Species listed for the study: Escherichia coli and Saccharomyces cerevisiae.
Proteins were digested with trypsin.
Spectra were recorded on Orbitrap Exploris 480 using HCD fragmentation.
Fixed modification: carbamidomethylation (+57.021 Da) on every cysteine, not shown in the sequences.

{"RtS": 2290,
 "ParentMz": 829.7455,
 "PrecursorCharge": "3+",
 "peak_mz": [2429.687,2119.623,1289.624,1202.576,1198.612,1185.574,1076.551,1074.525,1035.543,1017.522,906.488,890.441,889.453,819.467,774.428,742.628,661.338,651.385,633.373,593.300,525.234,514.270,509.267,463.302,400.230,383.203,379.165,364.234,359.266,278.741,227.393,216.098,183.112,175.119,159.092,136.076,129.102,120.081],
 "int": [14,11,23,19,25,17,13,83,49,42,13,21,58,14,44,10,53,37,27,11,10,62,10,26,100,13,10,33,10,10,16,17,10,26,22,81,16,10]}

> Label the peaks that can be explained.
175.119 is y1, 400.230 is y3, 514.270 is y4, 661.338 is y5, 774.428 is y6, 889.453 is y7, 1017.522 is y8, 509.267 is y8++, 1074.525 is y9, 1202.576 is y10, 1289.624 is y11, 364.234 is b3, 463.302 is b4, 651.385 is b6, 819.467 is b8, 906.488 is b9, 1035.543 is b10, 1198.612 is b11, 383.203 is y3-NH3, 1185.574 is y10-NH3, 633.373 is b6-H2O, 216.098 is SQ internal, 120.081 is immonium F, 136.076 is immonium Y

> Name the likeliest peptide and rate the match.
#1 LLHVSTPASEYSQGQDLFNPQR (0.99)

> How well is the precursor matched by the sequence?
From the calculated m/z, 829.7469, an error of -1.7 ppm follows.

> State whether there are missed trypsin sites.
It has none.

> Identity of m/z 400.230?
The ion at m/z 400.230 is y3, corresponding to the last 3 residues (PQR), charge 1+.